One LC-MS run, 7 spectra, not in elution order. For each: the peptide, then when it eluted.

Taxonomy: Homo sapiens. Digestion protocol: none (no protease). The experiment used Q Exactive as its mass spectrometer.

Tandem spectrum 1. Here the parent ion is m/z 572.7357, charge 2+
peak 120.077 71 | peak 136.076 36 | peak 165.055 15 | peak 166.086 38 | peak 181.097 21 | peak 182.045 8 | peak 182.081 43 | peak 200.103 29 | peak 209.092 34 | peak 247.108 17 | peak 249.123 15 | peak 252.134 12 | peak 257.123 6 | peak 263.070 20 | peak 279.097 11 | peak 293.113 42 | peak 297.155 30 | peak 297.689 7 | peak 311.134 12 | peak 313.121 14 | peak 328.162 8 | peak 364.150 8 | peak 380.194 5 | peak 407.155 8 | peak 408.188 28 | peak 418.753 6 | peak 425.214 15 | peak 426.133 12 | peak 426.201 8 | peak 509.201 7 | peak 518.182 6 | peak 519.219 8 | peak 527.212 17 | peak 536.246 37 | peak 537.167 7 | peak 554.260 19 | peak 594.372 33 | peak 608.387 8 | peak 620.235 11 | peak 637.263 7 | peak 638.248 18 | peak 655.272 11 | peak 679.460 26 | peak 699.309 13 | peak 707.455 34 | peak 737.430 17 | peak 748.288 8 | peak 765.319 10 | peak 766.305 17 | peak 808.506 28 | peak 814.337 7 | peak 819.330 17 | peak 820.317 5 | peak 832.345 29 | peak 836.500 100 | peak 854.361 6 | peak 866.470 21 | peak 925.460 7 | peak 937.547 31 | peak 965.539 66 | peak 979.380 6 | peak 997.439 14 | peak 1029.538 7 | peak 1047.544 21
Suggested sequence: EPAQQYDM(+15.99)F
Probability correct: 99%
Labelled peaks:
peak 120.077 71 <?> | peak 136.076 36 <imm(Y)> | peak 165.055 15 <?> | peak 166.086 38 <y1> | peak 181.097 21 <?> | peak 182.045 8 <?> | peak 182.081 43 <?> | peak 200.103 29 <?> | peak 209.092 34 <b2-H2O> | peak 247.108 17 <?> | peak 249.123 15 <y2-CH4SO> | peak 252.134 12 <?> | peak 257.123 6 <?> | peak 263.070 20 <?> | peak 279.097 11 <?> | peak 293.113 42 <?> | peak 297.155 30 <int PAQ> | peak 297.689 7 <?> | peak 311.134 12 <?> | peak 313.121 14 <y2> | peak 328.162 8 <int AQQ> | peak 364.150 8 <y3-CH4SO> | peak 380.194 5 <?> | peak 407.155 8 <int QYD> | peak 408.188 28 <b4-H2O> | peak 418.753 6 <?> | peak 425.214 15 <int PAQQ> | peak 426.133 12 <int YDM(+15.99)> | peak 426.201 8 <b4> | peak 509.201 7 <?> | peak 518.182 6 <?> | peak 519.219 8 <?> | peak 527.212 17 <y4-CH4SO> | peak 536.246 37 <b5-H2O> | peak 537.167 7 <?> | peak 554.260 19 <b5> | peak 594.372 33 <?> | peak 608.387 8 <?> | peak 620.235 11 <?> | peak 637.263 7 <?> | peak 638.248 18 <?> | peak 655.272 11 <y5-CH4SO> | peak 679.460 26 <?> | peak 699.309 13 <b6-H2O> | peak 707.455 34 <?> | peak 737.430 17 <?> | peak 748.288 8 <?> | peak 765.319 10 <?> | peak 766.305 17 <?> | peak 808.506 28 <?> | peak 814.337 7 <b7-H2O> | peak 819.330 17 <?> | peak 820.317 5 <?> | peak 832.345 29 <b7> | peak 836.500 100 <?> | peak 854.361 6 <?> | peak 866.470 21 <?> | peak 925.460 7 <?> | peak 937.547 31 <?> | peak 965.539 66 <?> | peak 979.380 6 <b8> | peak 997.439 14 <?> | peak 1029.538 7 <?> | peak 1047.544 21 <?>
Recorded at 46.1 min

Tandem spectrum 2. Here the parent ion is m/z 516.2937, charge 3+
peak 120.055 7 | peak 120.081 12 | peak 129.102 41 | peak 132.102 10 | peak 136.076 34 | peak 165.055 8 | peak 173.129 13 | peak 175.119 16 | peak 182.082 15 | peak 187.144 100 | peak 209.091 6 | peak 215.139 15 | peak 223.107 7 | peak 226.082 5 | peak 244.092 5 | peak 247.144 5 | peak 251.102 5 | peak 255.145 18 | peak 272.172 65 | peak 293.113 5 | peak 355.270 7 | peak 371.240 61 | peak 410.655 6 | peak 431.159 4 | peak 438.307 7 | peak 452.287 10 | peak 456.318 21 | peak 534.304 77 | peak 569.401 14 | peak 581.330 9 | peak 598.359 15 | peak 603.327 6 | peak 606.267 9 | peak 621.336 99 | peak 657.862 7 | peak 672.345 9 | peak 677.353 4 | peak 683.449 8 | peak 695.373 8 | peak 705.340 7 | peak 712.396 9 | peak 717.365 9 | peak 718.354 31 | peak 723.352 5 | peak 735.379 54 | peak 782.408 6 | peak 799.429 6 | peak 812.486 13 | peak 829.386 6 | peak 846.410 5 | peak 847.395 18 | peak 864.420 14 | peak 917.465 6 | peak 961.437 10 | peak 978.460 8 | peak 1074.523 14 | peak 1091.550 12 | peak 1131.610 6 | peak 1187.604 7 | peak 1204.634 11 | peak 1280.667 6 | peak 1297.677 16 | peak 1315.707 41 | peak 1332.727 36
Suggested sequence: TIKLLNENSYVPR
Probability correct: 99%
Labelled peaks:
peak 120.055 7 <?> | peak 120.081 12 <?> | peak 129.102 41 <?> | peak 132.102 10 <?> | peak 136.076 34 <imm(Y)> | peak 165.055 8 <?> | peak 173.129 13 <?> | peak 175.119 16 <y1> | peak 182.082 15 <?> | peak 187.144 100 <a2> | peak 209.091 6 <?> | peak 215.139 15 <b2> | peak 223.107 7 <int SY-CO> | peak 226.082 5 <int NE-H2O> | peak 244.092 5 <int NE> | peak 247.144 5 <?> | peak 251.102 5 <int SY> | peak 255.145 18 <y2-NH3> | peak 272.172 65 <y2> | peak 293.113 5 <?> | peak 355.270 7 <int IKL> | peak 371.240 61 <y3> | peak 410.655 6 <?> | peak 431.159 4 <?> | peak 438.307 7 <b4-H2O> | peak 452.287 10 <?> | peak 456.318 21 <b4> | peak 534.304 77 <y4> | peak 569.401 14 <b5> | peak 581.330 9 <?> | peak 598.359 15 <?> | peak 603.327 6 <y5-H2O> | peak 606.267 9 <?> | peak 621.336 99 <y5> | peak 657.862 7 <y11-H2O²⁺> | peak 672.345 9 <?> | peak 677.353 4 <?> | peak 683.449 8 <b6> | peak 695.373 8 <?> | peak 705.340 7 <?> | peak 712.396 9 <?> | peak 717.365 9 <y6-H2O> | peak 718.354 31 <y6-NH3> | peak 723.352 5 <?> | peak 735.379 54 <y6> | peak 782.408 6 <?> | peak 799.429 6 <?> | peak 812.486 13 <b7> | peak 829.386 6 <?> | peak 846.410 5 <y7-H2O> | peak 847.395 18 <y7-NH3> | peak 864.420 14 <y7> | peak 917.465 6 <?> | peak 961.437 10 <y8-NH3> | peak 978.460 8 <y8> | peak 1074.523 14 <y9-NH3> | peak 1091.550 12 <y9> | peak 1131.610 6 <?> | peak 1187.604 7 <y10-NH3> | peak 1204.634 11 <y10> | peak 1280.667 6 <?> | peak 1297.677 16 <?> | peak 1315.707 41 <y11-NH3> | peak 1332.727 36 <y11>
Recorded at 42.4 min

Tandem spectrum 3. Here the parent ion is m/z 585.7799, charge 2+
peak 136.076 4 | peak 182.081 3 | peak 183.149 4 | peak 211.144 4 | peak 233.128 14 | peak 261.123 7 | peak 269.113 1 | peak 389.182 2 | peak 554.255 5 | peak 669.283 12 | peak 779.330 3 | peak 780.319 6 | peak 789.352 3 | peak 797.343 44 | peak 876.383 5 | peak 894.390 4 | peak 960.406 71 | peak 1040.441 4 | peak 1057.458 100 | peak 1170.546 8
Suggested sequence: IPYQDRESY
Probability correct: 99%
Labelled peaks:
peak 136.076 4 <imm(Y)> | peak 182.081 3 <y1> | peak 183.149 4 <a2> | peak 211.144 4 <b2> | peak 233.128 14 <int PY-CO> | peak 261.123 7 <int PY> | peak 269.113 1 <y2> | peak 389.182 2 <int PYQ> | peak 554.255 5 <y4> | peak 669.283 12 <y5> | peak 779.330 3 <y6-H2O> | peak 780.319 6 <y6-NH3> | peak 789.352 3 <int PYQDRE> | peak 797.343 44 <y6> | peak 876.383 5 <?> | peak 894.390 4 <?> | peak 960.406 71 <y7> | peak 1040.441 4 <y8-NH3> | peak 1057.458 100 <y8> | peak 1170.546 8 <precursor>
Recorded at 31.1 min

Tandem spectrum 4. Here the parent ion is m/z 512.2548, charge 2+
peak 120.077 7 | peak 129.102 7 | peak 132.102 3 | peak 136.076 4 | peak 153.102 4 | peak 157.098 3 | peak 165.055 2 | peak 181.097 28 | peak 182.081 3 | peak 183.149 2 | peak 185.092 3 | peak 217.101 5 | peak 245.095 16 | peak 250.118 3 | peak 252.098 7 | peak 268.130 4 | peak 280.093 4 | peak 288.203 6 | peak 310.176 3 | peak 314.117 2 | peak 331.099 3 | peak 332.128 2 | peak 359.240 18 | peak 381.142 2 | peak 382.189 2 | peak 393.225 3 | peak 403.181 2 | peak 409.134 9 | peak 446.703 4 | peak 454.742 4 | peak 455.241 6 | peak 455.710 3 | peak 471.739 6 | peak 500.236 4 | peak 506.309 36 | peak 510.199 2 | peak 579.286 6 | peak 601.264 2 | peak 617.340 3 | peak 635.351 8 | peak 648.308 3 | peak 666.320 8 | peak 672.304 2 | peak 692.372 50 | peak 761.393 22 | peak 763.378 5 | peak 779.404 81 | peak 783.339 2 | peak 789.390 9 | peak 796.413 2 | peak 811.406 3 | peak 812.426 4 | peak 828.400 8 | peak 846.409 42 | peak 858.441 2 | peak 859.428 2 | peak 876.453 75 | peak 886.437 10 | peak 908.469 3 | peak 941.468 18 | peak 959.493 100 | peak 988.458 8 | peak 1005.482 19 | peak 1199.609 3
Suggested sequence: M(+15.99)PSGEFARI
Probability correct: 99%
Labelled peaks:
peak 120.077 7 <?> | peak 129.102 7 <?> | peak 132.102 3 <y1> | peak 136.076 4 <?> | peak 153.102 4 <?> | peak 157.098 3 <int PS-CO> | peak 165.055 2 <?> | peak 181.097 28 <b2-CH4SO> | peak 182.081 3 <?> | peak 183.149 2 <?> | peak 185.092 3 <int PS> | peak 217.101 5 <a2> | peak 245.095 16 <b2> | peak 250.118 3 <?> | peak 252.098 7 <?> | peak 268.130 4 <b3-CH4SO> | peak 280.093 4 <?> | peak 288.203 6 <y2> | peak 310.176 3 <?> | peak 314.117 2 <b3-H2O> | peak 331.099 3 <?> | peak 332.128 2 <b3> | peak 359.240 18 <y3> | peak 381.142 2 <?> | peak 382.189 2 <?> | peak 393.225 3 <?> | peak 403.181 2 <?> | peak 409.134 9 <?> | peak 446.703 4 <b8²⁺> | peak 454.742 4 <?> | peak 455.241 6 <?> | peak 455.710 3 <?> | peak 471.739 6 <?> | peak 500.236 4 <?> | peak 506.309 36 <y4> | peak 510.199 2 <?> | peak 579.286 6 <?> | peak 601.264 2 <b6-CH4SO> | peak 617.340 3 <y5-H2O> | peak 635.351 8 <y5> | peak 648.308 3 <?> | peak 666.320 8 <?> | peak 672.304 2 <?> | peak 692.372 50 <y6> | peak 761.393 22 <y7-H2O> | peak 763.378 5 <?> | peak 779.404 81 <y7> | peak 783.339 2 <?> | peak 789.390 9 <?> | peak 796.413 2 <?> | peak 811.406 3 <?> | peak 812.426 4 <?> | peak 828.400 8 <b8-CH4SO> | peak 846.409 42 <?> | peak 858.441 2 <y8-H2O> | peak 859.428 2 <y8-NH3> | peak 876.453 75 <y8> | peak 886.437 10 <?> | peak 908.469 3 <?> | peak 941.468 18 <?> | peak 959.493 100 <?> | peak 988.458 8 <?> | peak 1005.482 19 <?> | peak 1199.609 3 <?>
Recorded at 36.0 min

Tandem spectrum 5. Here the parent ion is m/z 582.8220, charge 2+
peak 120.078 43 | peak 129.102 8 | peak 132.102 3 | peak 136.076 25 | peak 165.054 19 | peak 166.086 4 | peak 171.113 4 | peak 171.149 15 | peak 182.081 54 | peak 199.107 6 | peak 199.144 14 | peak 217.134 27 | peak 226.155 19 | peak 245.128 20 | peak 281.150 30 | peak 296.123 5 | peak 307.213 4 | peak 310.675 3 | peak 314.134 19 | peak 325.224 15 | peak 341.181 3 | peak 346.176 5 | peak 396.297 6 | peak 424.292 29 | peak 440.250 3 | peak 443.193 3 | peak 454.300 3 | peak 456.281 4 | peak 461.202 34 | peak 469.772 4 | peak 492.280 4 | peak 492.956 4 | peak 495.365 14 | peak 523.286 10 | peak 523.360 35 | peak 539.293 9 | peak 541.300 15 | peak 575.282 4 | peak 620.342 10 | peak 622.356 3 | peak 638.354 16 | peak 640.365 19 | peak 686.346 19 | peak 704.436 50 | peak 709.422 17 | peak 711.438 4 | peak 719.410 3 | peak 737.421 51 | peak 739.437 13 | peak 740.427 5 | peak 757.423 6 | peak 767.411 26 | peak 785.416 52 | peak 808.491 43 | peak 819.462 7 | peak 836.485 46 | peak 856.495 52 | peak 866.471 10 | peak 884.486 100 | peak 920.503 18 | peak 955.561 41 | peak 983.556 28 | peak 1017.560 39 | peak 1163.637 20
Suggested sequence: FPTDPKVVVY
Probability correct: 99%
Labelled peaks:
peak 120.078 43 <?> | peak 129.102 8 <?> | peak 132.102 3 <?> | peak 136.076 25 <imm(Y)> | peak 165.054 19 <?> | peak 166.086 4 <?> | peak 171.113 4 <int PT-CO> | peak 171.149 15 <int VV-CO> | peak 182.081 54 <y1> | peak 199.107 6 <int PT> | peak 199.144 14 <int VV> | peak 217.134 27 <a2> | peak 226.155 19 <int PK> | peak 245.128 20 <b2> | peak 281.150 30 <y2> | peak 296.123 5 <int PTD-H2O> | peak 307.213 4 <?> | peak 310.675 3 <?> | peak 314.134 19 <int PTD> | peak 325.224 15 <int PKV> | peak 341.181 3 <int DPK> | peak 346.176 5 <b3> | peak 396.297 6 <?> | peak 424.292 29 <int PKVV> | peak 440.250 3 <int DPKV> | peak 443.193 3 <b4-H2O> | peak 454.300 3 <?> | peak 456.281 4 <?> | peak 461.202 34 <b4> | peak 469.772 4 <?> | peak 492.280 4 <b9²⁺> | peak 492.956 4 <?> | peak 495.365 14 <?> | peak 523.286 10 <?> | peak 523.360 35 <int PKVVV> | peak 539.293 9 <?> | peak 541.300 15 <?> | peak 575.282 4 <?> | peak 620.342 10 <?> | peak 622.356 3 <?> | peak 638.354 16 <int PTDPKV> | peak 640.365 19 <?> | peak 686.346 19 <b6> | peak 704.436 50 <y6> | peak 709.422 17 <?> | peak 711.438 4 <?> | peak 719.410 3 <?> | peak 737.421 51 <?> | peak 739.437 13 <?> | peak 740.427 5 <?> | peak 757.423 6 <a7> | peak 767.411 26 <b7-H2O> | peak 785.416 52 <b7> | peak 808.491 43 <?> | peak 819.462 7 <y7> | peak 836.485 46 <?> | peak 856.495 52 <a8> | peak 866.471 10 <b8-H2O> | peak 884.486 100 <b8> | peak 920.503 18 <y8> | peak 955.561 41 <a9> | peak 983.556 28 <b9> | peak 1017.560 39 <y9> | peak 1163.637 20 <?>
Recorded at 50.1 min

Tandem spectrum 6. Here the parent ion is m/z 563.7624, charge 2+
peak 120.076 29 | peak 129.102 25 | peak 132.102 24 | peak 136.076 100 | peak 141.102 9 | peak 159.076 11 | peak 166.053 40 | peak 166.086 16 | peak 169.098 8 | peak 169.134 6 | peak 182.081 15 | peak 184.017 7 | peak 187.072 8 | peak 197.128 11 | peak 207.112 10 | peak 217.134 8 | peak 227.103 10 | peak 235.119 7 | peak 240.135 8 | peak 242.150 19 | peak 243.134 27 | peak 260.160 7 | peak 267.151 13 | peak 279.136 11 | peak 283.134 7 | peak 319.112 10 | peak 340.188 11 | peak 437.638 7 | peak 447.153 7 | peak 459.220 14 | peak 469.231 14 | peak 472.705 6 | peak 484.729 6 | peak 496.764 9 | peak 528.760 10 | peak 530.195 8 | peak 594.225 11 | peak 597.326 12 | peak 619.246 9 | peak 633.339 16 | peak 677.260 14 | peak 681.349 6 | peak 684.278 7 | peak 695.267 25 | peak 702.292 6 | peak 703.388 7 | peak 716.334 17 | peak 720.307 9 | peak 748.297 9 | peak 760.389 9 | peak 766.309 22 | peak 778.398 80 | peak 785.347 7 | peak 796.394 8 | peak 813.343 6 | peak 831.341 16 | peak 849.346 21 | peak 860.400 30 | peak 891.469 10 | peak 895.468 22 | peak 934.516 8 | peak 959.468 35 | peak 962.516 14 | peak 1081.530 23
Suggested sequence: FPDSM(+15.99)TATQL
Probability correct: 99%
Labelled peaks:
peak 120.076 29 <?> | peak 129.102 25 <?> | peak 132.102 24 <y1> | peak 136.076 100 <?> | peak 141.102 9 <?> | peak 159.076 11 <?> | peak 166.053 40 <?> | peak 166.086 16 <?> | peak 169.098 8 <?> | peak 169.134 6 <?> | peak 182.081 15 <?> | peak 184.017 7 <?> | peak 187.072 8 <?> | peak 197.128 11 <?> | peak 207.112 10 <?> | peak 217.134 8 <a2> | peak 227.103 10 <?> | peak 235.119 7 <?> | peak 240.135 8 <?> | peak 242.150 19 <y2-H2O> | peak 243.134 27 <y2-NH3> | peak 260.160 7 <y2> | peak 267.151 13 <?> | peak 279.136 11 <?> | peak 283.134 7 <?> | peak 319.112 10 <?> | peak 340.188 11 <?> | peak 437.638 7 <?> | peak 447.153 7 <?> | peak 459.220 14 <?> | peak 469.231 14 <?> | peak 472.705 6 <?> | peak 484.729 6 <?> | peak 496.764 9 <?> | peak 528.760 10 <?> | peak 530.195 8 <?> | peak 594.225 11 <b5> | peak 597.326 12 <?> | peak 619.246 9 <?> | peak 633.339 16 <?> | peak 677.260 14 <b6-H2O> | peak 681.349 6 <?> | peak 684.278 7 <?> | peak 695.267 25 <b6> | peak 702.292 6 <?> | peak 703.388 7 <?> | peak 716.334 17 <?> | peak 720.307 9 <?> | peak 748.297 9 <b7-H2O> | peak 760.389 9 <?> | peak 766.309 22 <b7> | peak 778.398 80 <?> | peak 785.347 7 <?> | peak 796.394 8 <?> | peak 813.343 6 <?> | peak 831.341 16 <?> | peak 849.346 21 <b8-H2O> | peak 860.400 30 <?> | peak 891.469 10 <?> | peak 895.468 22 <?> | peak 934.516 8 <?> | peak 959.468 35 <?> | peak 962.516 14 <?> | peak 1081.530 23 <?>
Recorded at 48.4 min

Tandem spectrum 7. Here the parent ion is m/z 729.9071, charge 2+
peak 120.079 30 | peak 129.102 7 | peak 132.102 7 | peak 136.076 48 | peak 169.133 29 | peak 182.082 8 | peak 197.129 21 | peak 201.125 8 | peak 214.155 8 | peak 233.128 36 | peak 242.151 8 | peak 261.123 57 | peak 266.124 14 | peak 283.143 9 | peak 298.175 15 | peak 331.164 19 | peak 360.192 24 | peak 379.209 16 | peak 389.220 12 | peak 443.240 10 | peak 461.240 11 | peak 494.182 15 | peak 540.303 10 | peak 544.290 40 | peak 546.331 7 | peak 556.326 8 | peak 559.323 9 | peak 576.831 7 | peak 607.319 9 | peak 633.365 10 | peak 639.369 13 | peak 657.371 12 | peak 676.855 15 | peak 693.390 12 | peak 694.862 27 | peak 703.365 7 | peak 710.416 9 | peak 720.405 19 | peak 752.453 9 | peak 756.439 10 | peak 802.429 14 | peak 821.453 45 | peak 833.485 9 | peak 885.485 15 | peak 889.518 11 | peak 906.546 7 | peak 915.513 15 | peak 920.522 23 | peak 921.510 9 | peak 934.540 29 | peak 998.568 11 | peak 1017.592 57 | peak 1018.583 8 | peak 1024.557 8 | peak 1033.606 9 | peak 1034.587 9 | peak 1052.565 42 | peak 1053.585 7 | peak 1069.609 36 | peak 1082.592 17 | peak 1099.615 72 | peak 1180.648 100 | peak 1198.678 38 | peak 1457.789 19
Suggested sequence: YPVTLEVLHQIF
Probability correct: 98%
Labelled peaks:
peak 120.079 30 <imm(F)> | peak 129.102 7 <?> | peak 132.102 7 <?> | peak 136.076 48 <imm(Y)> | peak 169.133 29 <int PV-CO> | peak 182.082 8 <?> | peak 197.129 21 <int PV> | peak 201.125 8 <int VT> | peak 214.155 8 <int QI-CO> | peak 233.128 36 <a2> | peak 242.151 8 <int QI> | peak 261.123 57 <b2> | peak 266.124 14 <int HQ> | peak 283.143 9 <?> | peak 298.175 15 <int PVT> | peak 331.164 19 <?> | peak 360.192 24 <b3> | peak 379.209 16 <int LHQ> | peak 389.220 12 <y3-H2O> | peak 443.240 10 <y7²⁺> | peak 461.240 11 <b4> | peak 494.182 15 <?> | peak 540.303 10 <int PVTLE> | peak 544.290 40 <y4> | peak 546.331 7 <?> | peak 556.326 8 <?> | peak 559.323 9 <?> | peak 576.831 7 <?> | peak 607.319 9 <?> | peak 633.365 10 <?> | peak 639.369 13 <y11-H2O²⁺> | peak 657.371 12 <y5> | peak 676.855 15 <?> | peak 693.390 12 <?> | peak 694.862 27 <?> | peak 703.365 7 <b6> | peak 710.416 9 <?> | peak 720.405 19 <?> | peak 752.453 9 <?> | peak 756.439 10 <y6> | peak 802.429 14 <b7> | peak 821.453 45 <?> | peak 833.485 9 <?> | peak 885.485 15 <y7> | peak 889.518 11 <?> | peak 906.546 7 <?> | peak 915.513 15 <b8> | peak 920.522 23 <?> | peak 921.510 9 <?> | peak 934.540 29 <?> | peak 998.568 11 <y8> | peak 1017.592 57 <?> | peak 1018.583 8 <?> | peak 1024.557 8 <?> | peak 1033.606 9 <?> | peak 1034.587 9 <?> | peak 1052.565 42 <b9> | peak 1053.585 7 <?> | peak 1069.609 36 <?> | peak 1082.592 17 <y9-NH3> | peak 1099.615 72 <y9> | peak 1180.648 100 <b10> | peak 1198.678 38 <y10> | peak 1457.789 19 <?>
Recorded at 74.5 min